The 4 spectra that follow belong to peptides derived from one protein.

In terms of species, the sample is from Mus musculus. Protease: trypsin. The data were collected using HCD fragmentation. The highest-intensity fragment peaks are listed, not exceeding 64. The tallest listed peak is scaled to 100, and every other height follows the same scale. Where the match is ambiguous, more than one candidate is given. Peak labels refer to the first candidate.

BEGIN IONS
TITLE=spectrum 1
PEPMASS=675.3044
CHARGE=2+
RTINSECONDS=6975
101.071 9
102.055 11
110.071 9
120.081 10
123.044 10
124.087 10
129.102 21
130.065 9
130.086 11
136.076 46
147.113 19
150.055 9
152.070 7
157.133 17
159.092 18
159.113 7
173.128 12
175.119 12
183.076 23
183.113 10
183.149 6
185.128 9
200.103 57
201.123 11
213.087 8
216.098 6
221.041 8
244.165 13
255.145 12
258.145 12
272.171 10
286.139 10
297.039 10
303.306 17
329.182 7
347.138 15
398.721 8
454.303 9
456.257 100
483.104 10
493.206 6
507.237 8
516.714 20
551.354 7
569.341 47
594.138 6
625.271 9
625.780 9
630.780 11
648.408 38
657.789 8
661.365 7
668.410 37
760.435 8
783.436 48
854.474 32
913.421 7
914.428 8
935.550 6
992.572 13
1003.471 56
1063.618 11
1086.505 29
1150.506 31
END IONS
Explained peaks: 175.119 [y1], 272.171 [y2], 456.257 [y4], 569.341 [y5], 668.410 [y6], 783.436 [y7], 854.474 [y8], 1003.471 [y9], 1150.506 [y10], 200.103 [b2], 347.138 [b3], 255.145 [y2-NH3], 1086.505 [y10-CH4SO], 630.780 [y11-H2O^2+], 183.076 [b2-NH3], 221.041 [internal C(mmts)A], 286.139 [internal ADV], 297.039 [internal M(ox)C(mmts)], 483.104 [internal M(ox)C(mmts)AD], 101.071 [Q immonium]
Assignment: AQM(ox)C(mmts)ADVLPSPR - 0.99

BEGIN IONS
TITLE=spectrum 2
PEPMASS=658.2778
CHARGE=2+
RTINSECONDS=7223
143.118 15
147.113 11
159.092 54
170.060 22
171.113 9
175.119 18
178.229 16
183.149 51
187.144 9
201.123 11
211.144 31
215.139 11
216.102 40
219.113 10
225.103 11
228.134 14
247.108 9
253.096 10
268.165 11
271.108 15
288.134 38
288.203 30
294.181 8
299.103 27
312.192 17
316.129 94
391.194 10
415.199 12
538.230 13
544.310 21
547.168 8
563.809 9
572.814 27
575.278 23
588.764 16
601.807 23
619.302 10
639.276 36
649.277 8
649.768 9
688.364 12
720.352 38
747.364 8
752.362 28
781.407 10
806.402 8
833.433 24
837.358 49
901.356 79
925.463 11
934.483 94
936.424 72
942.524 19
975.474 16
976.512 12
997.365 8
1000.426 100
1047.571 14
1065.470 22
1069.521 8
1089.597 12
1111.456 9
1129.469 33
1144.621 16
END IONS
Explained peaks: 175.119 [y1], 391.194 [y3], 538.230 [y4], 639.276 [y5], 752.362 [y6], 901.356 [y7], 1000.426 [y8], 1129.469 [y9], 316.129 [b2], 415.199 [b3], 575.278 [y5-CH4SO], 688.364 [y6-CH4SO], 837.358 [y7-CH4SO], 936.424 [y8-CH4SO], 1065.470 [y9-CH4SO], 1111.456 [y9-H2O], 288.134 [a2], 649.277 [precursor-H2O^2+], 649.768 [precursor-NH3^2+], 159.092 [W immonium]
Assignment: WEVC(mmts)LTM(ox)SER - 0.99

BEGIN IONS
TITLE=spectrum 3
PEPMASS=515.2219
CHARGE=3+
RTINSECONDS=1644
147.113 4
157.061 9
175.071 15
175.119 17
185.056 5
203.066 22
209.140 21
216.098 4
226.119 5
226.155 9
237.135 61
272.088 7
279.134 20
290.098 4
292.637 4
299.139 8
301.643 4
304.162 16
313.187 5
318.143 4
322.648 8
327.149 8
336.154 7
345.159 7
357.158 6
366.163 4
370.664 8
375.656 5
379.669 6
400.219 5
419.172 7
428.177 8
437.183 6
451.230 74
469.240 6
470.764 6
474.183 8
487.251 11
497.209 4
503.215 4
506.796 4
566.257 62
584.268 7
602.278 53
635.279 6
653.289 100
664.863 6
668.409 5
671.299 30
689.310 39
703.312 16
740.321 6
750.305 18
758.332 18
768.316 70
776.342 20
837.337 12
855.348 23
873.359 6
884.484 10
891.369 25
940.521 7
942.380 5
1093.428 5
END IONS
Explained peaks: 175.119 [y1], 304.162 [y2], 451.230 [y3], 226.119 [y3^2+], 566.257 [y4], 653.289 [y5], 327.149 [y5^2+], 768.316 [y6], 855.348 [y7], 428.177 [y7^2+], 942.380 [y8], 226.155 [b2], 313.187 [b3], 400.219 [b4], 487.251 [b5], 602.278 [b6], 301.643 [b6^2+], 689.310 [b7], 345.159 [b7^2+], 776.342 [b8], 891.369 [b9], 1093.428 [b11], 635.279 [y5-H2O], 318.143 [y5-H2O^2+], 750.305 [y6-H2O], 375.656 [y6-H2O^2+], 837.337 [y7-H2O], 419.172 [y7-H2O^2+], 469.240 [b5-H2O], 584.268 [b6-H2O], 292.637 [b6-H2O^2+], 671.299 [b7-H2O], 336.154 [b7-H2O^2+], 758.332 [b8-H2O], 379.669 [b8-H2O^2+], 873.359 [b9-H2O], 437.183 [b9-H2O^2+], 157.061 [internal SS-H2O], 175.071 [internal SS], 185.056 [internal SD-H2O], 203.066 [internal SD], 272.088 [internal SSD-H2O], 290.098 [internal SSD], 474.183 [internal PSSSD]
Assignment: KPSSSDSSDSDFER - 0.99

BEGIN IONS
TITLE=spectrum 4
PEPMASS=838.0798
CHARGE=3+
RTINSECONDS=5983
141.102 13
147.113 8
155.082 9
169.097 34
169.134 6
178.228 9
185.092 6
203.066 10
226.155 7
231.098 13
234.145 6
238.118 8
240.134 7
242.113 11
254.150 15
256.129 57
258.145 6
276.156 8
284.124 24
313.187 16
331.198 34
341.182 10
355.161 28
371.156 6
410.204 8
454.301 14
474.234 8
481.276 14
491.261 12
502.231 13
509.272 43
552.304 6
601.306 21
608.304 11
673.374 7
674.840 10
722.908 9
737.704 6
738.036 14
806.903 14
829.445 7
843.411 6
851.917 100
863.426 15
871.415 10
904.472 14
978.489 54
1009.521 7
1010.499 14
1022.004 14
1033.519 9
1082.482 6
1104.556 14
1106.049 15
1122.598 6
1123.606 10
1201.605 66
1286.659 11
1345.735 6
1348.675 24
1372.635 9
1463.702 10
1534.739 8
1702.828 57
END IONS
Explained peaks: 147.113 [y1], 234.145 [y2], 331.198 [y3], 904.472 [y8], 1033.519 [y9], 1104.556 [y10], 1201.605 [y11], 601.306 [y11^2+], 1348.675 [y12], 674.840 [y12^2+], 1463.702 [y13], 1534.739 [y14], 1702.828 [y16], 851.917 [y16^2+], 1022.004 [y20^2+], 1106.049 [y22^2+], 737.704 [y22^3+], 203.066 [b2], 978.489 [b11], 313.187 [y3-H2O], 843.411 [y16-NH3^2+], 284.124 [b3-H2O], 141.102 [internal PA-CO], 155.082 [internal PG], 169.097 [internal PA], 185.092 [internal SP], 226.155 [internal KP], 231.098 [internal ET], 238.118 [internal PAS-H2O], 240.134 [internal PAA], 242.113 [internal SPG], 254.150 [internal PGV], 256.129 [internal PAS], 341.182 [internal SPGV], 355.161 [internal PAAD], 410.204 [internal PASPG], 502.231 [internal PAADF], 509.272 [internal PASPGV], 738.036 [y22^3+ isotope]
Assignment: DSVPASPGVPAADFPAETEQSKPSK - 0.99

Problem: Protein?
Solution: DNA topoisomerase 2-alpha (Top2a, Q01320).